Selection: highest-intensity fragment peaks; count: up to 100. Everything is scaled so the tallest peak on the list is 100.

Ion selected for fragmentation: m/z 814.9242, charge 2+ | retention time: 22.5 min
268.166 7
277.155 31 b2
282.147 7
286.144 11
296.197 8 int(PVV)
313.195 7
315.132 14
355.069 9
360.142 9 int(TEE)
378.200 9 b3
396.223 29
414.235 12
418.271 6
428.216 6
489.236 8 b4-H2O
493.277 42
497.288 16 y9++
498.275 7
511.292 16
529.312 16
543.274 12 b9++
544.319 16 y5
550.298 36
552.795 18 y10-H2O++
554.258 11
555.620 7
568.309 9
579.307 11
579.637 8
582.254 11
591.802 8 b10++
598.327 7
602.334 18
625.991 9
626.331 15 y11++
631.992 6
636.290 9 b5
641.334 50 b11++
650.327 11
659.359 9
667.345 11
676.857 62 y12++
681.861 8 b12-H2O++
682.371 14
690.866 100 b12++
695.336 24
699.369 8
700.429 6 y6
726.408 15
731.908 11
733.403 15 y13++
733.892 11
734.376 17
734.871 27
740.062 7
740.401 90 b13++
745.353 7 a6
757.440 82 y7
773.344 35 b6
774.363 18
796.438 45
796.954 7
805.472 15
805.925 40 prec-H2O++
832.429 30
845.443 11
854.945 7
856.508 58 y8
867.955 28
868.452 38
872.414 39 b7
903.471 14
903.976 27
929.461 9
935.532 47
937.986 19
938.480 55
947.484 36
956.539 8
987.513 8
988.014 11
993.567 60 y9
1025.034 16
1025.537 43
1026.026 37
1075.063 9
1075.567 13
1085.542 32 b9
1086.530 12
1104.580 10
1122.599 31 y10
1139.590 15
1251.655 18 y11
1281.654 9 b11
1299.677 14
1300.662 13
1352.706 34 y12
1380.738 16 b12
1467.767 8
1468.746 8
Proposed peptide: YLTEEHVGRPVVVM 99%
Modifications: none | Formula: C73H117N19O21S | Protein match: Asparagine--tRNA ligase (asnS, Q1DA04) | Specificity: one end was not made by the enzyme | Order not fixed by the main ion series: none

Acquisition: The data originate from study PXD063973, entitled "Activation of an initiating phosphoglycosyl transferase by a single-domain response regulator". The sample was taken from Myxococcus xanthus DK 1622. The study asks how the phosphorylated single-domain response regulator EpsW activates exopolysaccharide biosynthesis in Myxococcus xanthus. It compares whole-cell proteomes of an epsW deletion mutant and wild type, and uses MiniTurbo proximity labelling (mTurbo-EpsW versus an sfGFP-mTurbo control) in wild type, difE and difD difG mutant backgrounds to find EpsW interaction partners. Sample details: strain: DK1622 background; material: cells. Proteolytic enzyme: trypsin. Spectra from Orbitrap Exploris 480, fragmentation method HCD.